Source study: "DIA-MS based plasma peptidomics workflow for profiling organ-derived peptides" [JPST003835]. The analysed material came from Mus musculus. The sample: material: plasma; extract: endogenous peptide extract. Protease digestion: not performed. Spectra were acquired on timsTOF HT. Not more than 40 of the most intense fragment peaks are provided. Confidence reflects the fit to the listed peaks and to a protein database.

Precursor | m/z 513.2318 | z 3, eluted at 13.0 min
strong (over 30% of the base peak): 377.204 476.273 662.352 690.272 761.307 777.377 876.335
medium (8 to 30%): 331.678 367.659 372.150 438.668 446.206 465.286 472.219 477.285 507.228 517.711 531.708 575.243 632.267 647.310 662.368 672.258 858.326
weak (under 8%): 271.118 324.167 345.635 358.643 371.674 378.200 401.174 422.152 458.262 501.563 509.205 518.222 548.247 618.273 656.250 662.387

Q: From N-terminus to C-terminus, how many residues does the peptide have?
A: 13 residues.

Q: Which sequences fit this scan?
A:
1. DERSSDADWVTEK, 0.99

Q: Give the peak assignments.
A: y5^2+ (331.678) | b6^2+ (345.635) | b7-H2O^2+ (372.150) | y3 (377.204) | b3 (401.174) | b8^2+ (438.668) | y4-H2O (458.262) | ADWV internal (472.219) | y4 (476.273) | p-H2O^3+ (507.228) | b9^2+ (531.708) | b5 (575.243) | y11^2+ (647.310) | y5 (662.352) | b6-H2O (672.258) | b6 (690.272) | b7 (761.307) | y6 (777.377) | b8-H2O (858.326) | b8 (876.335)